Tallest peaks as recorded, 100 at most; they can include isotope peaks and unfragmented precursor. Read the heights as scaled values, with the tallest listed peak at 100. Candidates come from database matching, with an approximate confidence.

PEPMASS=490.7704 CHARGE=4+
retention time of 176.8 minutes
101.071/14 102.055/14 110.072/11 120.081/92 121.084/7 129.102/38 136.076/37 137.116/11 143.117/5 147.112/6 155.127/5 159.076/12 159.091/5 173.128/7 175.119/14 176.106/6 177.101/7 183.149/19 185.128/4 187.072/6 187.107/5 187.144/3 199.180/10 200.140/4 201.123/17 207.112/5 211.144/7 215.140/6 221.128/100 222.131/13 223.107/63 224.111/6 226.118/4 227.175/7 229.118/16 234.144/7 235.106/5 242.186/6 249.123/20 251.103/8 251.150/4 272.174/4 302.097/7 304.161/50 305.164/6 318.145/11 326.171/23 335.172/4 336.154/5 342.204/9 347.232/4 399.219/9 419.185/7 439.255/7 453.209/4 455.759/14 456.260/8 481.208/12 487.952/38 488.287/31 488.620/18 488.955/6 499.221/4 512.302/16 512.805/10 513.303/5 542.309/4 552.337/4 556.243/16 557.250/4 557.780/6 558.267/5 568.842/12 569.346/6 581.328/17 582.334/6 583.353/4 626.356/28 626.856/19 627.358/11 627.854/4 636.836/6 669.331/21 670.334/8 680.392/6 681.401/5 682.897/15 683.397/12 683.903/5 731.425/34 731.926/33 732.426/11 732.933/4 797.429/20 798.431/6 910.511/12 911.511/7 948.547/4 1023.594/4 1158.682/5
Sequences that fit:
1) TFSYPLDLLLKLHDER	secure, 99%
Calculated mass: 1959.0466 Da
Share of listed intensity explained: 82%
Protein: Trafficking protein particle complex subunit 4 (TRAPPC4, Q9Y296)
Species: Homo sapiens
Order not fixed by the main ion series: T1-F2
Ion assignments: y1 175.119; y2 304.161; y3 419.185; y4 556.243; y5 669.331; y5²⁺ 335.172; y6 797.429; y6²⁺ 399.219; y7 910.511; y7²⁺ 455.759; y8 1023.594; y8²⁺ 512.302; y9²⁺ 568.842; y10²⁺ 626.356; y11²⁺ 682.897; y12²⁺ 731.425; y12³⁺ 487.952; y13³⁺ 542.309; b2 249.123; b3 336.154; b4 499.221; b3-H2O 318.145; b4-H2O 481.208; a2 221.128; int PL-CO 183.149; int LL-CO 199.180; int LD-CO 201.123; int FS-CO 207.112; int PL 211.144; int SY-CO 223.107; int LL 227.175; int LD 229.118; int FS 235.106; int LK 242.186; int SY 251.103; int LH 251.150; int PLD 326.171; int LDL 342.204; int PLDL 439.255; int PLDLL 552.337; Imm-E 102.055; Imm-H 110.072; Imm-F 120.081; Imm-Y 136.076; Imm-F M+1 121.084; a2 M+1 222.131; int SY-CO M+1 224.111; y2 M+1 305.164; y7²⁺ M+1 456.260; y12³⁺ M+1 488.287; y12³⁺ M+2 488.620; y12³⁺ M+3 488.955; y8²⁺ M+1 512.805; y8²⁺ M+2 513.303; y4 M+1 557.250; y9²⁺ M+1 569.346; y10²⁺ M+1 626.856; y10²⁺ M+2 627.358; y10²⁺ M+3 627.854; y5 M+1 670.334; y11²⁺ M+1 683.397; y11²⁺ M+2 683.903; y12²⁺ M+1 731.926; y12²⁺ M+2 732.426; y12²⁺ M+3 732.933; y6 M+1 798.431; y7 M+1 911.511

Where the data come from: The sample comes from Homo sapiens. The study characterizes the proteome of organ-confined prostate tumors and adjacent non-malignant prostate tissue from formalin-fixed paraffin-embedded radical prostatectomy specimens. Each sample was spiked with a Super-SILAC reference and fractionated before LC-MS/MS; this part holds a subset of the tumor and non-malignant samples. Sample conditions: material: prostate tissue (FFPE radical prostatectomy); extract: whole cell protein extract, SAX fractionated; method: Super-SILAC spike-in reference, Q Exactive. Digestion protease: trypsin. Fragmentation method: HCD.